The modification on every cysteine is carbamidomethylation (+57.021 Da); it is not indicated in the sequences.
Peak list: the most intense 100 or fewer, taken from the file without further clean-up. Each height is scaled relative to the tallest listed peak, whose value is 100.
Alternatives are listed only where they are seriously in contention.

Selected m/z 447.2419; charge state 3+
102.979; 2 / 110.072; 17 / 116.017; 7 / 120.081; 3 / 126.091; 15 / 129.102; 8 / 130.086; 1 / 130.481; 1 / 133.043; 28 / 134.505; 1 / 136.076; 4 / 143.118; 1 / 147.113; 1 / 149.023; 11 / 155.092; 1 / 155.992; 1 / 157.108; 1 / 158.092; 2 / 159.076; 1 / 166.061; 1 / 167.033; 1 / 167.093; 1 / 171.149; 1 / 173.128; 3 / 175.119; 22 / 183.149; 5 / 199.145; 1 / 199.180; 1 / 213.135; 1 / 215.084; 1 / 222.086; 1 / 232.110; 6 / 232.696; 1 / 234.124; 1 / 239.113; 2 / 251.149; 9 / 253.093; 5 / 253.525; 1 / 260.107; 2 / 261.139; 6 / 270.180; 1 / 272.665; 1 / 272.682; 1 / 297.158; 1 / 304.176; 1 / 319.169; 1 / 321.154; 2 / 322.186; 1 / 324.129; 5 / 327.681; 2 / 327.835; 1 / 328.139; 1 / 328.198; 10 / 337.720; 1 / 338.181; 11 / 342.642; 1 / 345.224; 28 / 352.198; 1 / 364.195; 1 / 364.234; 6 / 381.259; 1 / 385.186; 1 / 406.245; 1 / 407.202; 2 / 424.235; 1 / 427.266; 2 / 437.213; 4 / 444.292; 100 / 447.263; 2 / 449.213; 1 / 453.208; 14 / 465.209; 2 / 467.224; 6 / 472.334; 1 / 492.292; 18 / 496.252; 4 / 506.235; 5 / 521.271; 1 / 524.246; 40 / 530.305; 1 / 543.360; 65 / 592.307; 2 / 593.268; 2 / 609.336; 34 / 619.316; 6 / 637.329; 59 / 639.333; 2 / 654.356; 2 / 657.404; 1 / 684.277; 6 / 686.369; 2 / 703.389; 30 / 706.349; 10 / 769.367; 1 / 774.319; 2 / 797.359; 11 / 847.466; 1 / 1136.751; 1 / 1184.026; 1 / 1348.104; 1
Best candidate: SLHDALCVVK[Acetyl]R
Estimated confidence: 99%
Runners-up: none in contention
Molecular formula: C57H98N18O17S | Calculated monoisotopic mass: 1338.7078 Da | Explained intensity: 78% | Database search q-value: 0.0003 | Precursor neutral mass: 1338.704 Da
Identified fragments:
175.119: y1 +R
345.224: y2 +K[Acetyl]
444.292: y3 +V
543.360: y4 +V
703.389: y5 +C
352.198: y5++
338.181: b3 +SLH
453.208: b4 +D
524.246: b5 +A
637.329: b6 +L
319.169: b6++
797.359: b7 +C
157.108: y1-H2O
158.092: y1-NH3
328.198: y2-NH3
427.266: y3-NH3
686.369: y5-NH3
506.235: b5-H2O
619.316: b6-H2O
173.128: a2
496.252: a5
609.336: a6
769.367: a7
171.149: VV-CO internal
199.145: VV internal
232.110: CV-CO internal
251.149: LH internal
253.093: HD internal
260.107: CV internal
270.180: VK[Acetyl] internal
324.129: HDA internal
437.213: LHDA internal
110.072: Imm-H
126.091: Imm-K(ac)-NH3
133.043: Imm-C(cam)
143.118: Imm-K(ac)

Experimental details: The origin of the sample is Mus musculus. Muscle protein reduced (DTT), alkylated (IAA), trypsin-digested; acetyl-lysine peptides enriched with PTMScan immunoaffinity beads, C18 cleanup; one-hour gradient on Q Exactive HF, technical duplicates. The protease used was trypsin.